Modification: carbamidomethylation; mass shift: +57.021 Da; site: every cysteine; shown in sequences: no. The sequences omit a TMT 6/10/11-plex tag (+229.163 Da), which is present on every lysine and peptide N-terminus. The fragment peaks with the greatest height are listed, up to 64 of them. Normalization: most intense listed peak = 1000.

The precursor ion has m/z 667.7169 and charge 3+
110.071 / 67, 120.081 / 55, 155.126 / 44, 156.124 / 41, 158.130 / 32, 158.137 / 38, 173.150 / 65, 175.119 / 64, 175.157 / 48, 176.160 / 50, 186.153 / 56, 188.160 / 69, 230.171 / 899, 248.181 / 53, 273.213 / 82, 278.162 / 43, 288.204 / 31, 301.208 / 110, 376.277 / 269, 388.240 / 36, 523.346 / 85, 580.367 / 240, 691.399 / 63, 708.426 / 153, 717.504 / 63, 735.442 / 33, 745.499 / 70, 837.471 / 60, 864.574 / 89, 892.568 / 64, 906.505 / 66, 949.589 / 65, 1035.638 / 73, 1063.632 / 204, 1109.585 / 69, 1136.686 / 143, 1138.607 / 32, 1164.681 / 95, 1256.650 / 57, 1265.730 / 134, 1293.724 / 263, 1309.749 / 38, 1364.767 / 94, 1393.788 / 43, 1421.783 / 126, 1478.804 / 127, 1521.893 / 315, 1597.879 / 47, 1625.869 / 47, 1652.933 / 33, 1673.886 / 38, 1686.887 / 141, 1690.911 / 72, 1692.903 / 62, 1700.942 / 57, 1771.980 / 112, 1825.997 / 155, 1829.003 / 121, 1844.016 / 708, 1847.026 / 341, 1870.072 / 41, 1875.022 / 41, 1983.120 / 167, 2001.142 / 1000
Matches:
* ASKFGNTEQGFK, near certain, 99%
Mods: only the fixed ones
Precursor error: -0.5 ppm
Share of listed intensity explained: 60%
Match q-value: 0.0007
Protein: E3 SUMO-protein ligase RanBP2 (RANBP2, P49792)
Position in protein: 1849-1860
Order taken from the database: none
Fragment ions: {"immonium F": 120.081, "tag ion": 230.171, "a1": 273.213, "b1": 301.208, "y1": 376.277, "b2": 388.240, "y2": 523.346, "y3": 580.367, "y4-NH3": 691.399, "y4": 708.426, "a3": 717.504, "b3": 745.499, "y5": 837.471, "a4": 864.574, "b4": 892.568, "b5": 949.589, "a6": 1035.638, "b6": 1063.632, "y8": 1109.585, "a7": 1136.686, "b7": 1164.681, "y9": 1256.650, "a8": 1265.730, "b8": 1293.724, "a9": 1393.788, "b9": 1421.783, "b10": 1478.804, "a11": 1597.879, "b11": 1625.869, "y11": 1700.942, "precursor": 2001.142}

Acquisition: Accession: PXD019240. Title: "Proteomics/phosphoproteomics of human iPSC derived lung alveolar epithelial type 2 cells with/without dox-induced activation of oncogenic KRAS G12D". The sample material stems from Homo sapiens. Experimental condition: strain: iPSC line with NKX2-1 GFP and SFTPC tdTomato reporters; material: iPSC-derived alveolar epithelial type 2 cells; genotype: doxycycline-inducible KRAS G12D in AAVS1; extract: whole proteome; tmt mix: doxycycline vs vehicle. Enzyme: trypsin. The instrument was Q Exactive HF-X. These are deconvoluted peaks, so an ion of higher charge, the precursor included, can appear at its 1+ m/z.